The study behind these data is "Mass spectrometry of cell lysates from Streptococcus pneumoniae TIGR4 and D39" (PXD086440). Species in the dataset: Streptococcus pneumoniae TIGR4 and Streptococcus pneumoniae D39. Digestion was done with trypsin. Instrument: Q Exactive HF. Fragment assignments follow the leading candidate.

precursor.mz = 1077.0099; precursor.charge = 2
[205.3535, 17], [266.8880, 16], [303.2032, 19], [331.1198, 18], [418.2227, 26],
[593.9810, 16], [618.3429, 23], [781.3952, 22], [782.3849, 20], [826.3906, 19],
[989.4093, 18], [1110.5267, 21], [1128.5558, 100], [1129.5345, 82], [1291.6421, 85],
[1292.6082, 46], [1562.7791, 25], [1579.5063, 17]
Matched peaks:
m/z 303.2032: y3
m/z 418.2227: y4
m/z 618.3429: y6
m/z 781.3952: y7
m/z 1110.5267: y10-H2O
m/z 1128.5558: y10
m/z 1291.6421: y11
m/z 1562.7791: y14
Putative peptide: ITDNM(+15.99)TGIYPSYYTVDGVK (90%)
Mods: oxidation on M5 | Precursor error: +0.8 ppm | Backbone bonds with an ion: 7 of 18 | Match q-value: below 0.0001 | From protein: Aminopeptidase (pepN, A0A0H2ZN13) | Organism: Streptococcus pneumoniae | Residues whose order the peaks leave open: I1-M5, T6-I8, P10-Y12, T14-V15, G17-K19